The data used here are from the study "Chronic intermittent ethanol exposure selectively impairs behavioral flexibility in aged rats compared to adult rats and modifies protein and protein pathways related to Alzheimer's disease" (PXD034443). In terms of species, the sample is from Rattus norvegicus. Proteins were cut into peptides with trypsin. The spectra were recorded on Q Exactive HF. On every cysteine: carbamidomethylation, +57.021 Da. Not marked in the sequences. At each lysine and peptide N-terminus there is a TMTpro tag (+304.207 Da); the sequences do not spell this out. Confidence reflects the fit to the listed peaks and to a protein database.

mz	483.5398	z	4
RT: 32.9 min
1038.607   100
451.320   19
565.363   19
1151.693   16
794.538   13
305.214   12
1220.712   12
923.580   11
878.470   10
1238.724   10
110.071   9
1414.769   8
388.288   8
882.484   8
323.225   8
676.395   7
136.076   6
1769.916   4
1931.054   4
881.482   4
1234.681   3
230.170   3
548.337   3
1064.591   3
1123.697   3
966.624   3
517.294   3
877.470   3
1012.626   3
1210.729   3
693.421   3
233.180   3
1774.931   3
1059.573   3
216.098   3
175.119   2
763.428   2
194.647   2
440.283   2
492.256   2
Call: GKEDISQNK
ID confidence: near certain, 99%
PTMs: only the fixed ones
Molecular formula: C65[13C]21H146N16[15N]6O26
Matched intensity: 69%
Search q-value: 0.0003
Measured neutral mass: 1930.130 Da
Order taken from the database: G1-K2
Annotated peaks:
216.098  internal SQ
305.214  intact tag
451.320  y1
548.337  y2-NH3
565.363  y2
676.395  y3-NH3
693.421  y3
763.428  y4-NH3
794.538  b2
923.580  b3
1038.607  b4
1123.697  a5
1151.693  b5
1210.729  a6
1220.712  b6-H2O
1238.724  b6